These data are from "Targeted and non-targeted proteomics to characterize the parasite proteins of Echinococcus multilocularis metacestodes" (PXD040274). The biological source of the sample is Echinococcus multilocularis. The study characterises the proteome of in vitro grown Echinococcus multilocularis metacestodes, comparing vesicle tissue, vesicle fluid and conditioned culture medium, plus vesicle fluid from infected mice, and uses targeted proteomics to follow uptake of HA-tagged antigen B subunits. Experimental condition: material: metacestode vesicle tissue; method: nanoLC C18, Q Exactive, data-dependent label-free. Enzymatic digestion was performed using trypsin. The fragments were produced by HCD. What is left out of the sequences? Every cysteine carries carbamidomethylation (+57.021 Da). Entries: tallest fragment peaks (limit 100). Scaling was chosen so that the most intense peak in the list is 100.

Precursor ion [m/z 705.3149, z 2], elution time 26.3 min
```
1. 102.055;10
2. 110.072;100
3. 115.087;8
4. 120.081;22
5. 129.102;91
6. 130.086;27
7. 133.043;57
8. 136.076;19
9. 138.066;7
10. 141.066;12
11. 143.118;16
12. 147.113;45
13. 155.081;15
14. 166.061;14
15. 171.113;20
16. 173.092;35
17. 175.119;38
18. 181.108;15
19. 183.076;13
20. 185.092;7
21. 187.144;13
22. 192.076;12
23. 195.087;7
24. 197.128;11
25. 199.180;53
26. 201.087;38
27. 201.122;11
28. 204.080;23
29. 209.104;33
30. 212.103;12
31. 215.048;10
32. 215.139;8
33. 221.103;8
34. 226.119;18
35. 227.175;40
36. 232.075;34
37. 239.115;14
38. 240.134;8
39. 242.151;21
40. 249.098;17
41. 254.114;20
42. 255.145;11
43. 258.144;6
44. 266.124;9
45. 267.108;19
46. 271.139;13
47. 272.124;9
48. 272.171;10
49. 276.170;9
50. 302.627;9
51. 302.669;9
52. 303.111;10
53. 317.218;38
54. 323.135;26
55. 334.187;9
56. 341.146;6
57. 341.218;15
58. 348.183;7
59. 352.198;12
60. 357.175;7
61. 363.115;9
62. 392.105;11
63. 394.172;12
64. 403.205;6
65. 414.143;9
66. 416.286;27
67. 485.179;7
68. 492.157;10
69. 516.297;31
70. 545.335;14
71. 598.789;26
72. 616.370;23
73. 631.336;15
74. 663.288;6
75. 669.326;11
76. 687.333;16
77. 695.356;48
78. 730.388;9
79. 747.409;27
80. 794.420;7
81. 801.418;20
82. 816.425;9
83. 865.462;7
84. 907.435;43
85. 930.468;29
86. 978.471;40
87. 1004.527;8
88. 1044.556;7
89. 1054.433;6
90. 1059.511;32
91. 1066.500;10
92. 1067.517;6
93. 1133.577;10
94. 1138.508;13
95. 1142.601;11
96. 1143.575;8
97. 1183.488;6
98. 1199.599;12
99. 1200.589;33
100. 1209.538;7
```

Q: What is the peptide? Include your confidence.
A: EAACACMAEVGIK
Conf.: 99%
Other candidates: -

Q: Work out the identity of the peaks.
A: 129.102 y1-H2O+, 133.043 immonium C(cam), 147.113 y1+, 907.435 y8+, 978.471 y9+, 317.218 y3+, 201.087 b2+, 173.092 a2+, 130.086 y1-NH3+, 747.409 y7+, 416.286 y4+, 616.370 y6+, 254.114 b3-H2O+, 545.335 y5+, 183.076 b2-H2O+, 1138.508 y10+, 392.105 int CAC, 102.055 a1+, 303.111 int AAC, 492.157 int CMAE, 414.143 b4-H2O+, 272.124 b3+, 363.115 int ACM, 730.388 y7-NH3+, 485.179 b5-H2O+, 357.175 int AEVG, 1209.538 y11+

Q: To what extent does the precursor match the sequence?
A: Computed m/z 705.3147, giving +0.3 ppm error.

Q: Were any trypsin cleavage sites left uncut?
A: There are none.

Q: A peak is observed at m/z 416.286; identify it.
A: That's y4+ at m/z 416.286, in other words the last 4 residues (VGIK), charge 1+.